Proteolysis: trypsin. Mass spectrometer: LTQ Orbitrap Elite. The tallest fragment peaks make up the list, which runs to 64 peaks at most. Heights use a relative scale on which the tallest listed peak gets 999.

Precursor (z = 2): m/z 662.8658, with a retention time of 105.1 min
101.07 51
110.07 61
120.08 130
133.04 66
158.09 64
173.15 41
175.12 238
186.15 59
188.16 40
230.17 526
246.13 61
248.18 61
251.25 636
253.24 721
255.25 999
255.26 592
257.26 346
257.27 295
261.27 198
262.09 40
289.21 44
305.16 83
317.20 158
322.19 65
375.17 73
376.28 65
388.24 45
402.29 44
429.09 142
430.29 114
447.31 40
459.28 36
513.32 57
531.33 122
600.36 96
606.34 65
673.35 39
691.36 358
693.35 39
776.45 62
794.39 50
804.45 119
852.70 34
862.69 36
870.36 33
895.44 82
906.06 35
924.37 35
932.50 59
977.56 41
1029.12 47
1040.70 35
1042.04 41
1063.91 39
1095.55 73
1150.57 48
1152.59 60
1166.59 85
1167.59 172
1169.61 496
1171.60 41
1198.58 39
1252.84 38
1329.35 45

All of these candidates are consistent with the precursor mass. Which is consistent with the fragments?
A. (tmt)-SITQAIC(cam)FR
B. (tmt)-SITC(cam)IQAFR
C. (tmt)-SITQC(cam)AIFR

Answer: B
The number of matched b and y ions is 7 for A, 10 for B and 7 for C.

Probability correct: 0.99
Labelled peaks:
  101.07 Imm-Q
  120.08 Imm-F
  133.04 Imm-C(cam)
  158.09 y1-17
  175.12 y1
  230.17 intact tag
  289.21 a1
  305.16 y2-17
  317.20 b1
  322.19 y2
  375.17 internal ITC(cam)
  402.29 a2
  430.29 b2
  513.32 b3-18
  531.33 b3
  673.35 b4-18
  691.36 b4
  776.45 a5
  794.39 y6
  804.45 b5
  895.44 y7
  932.50 b6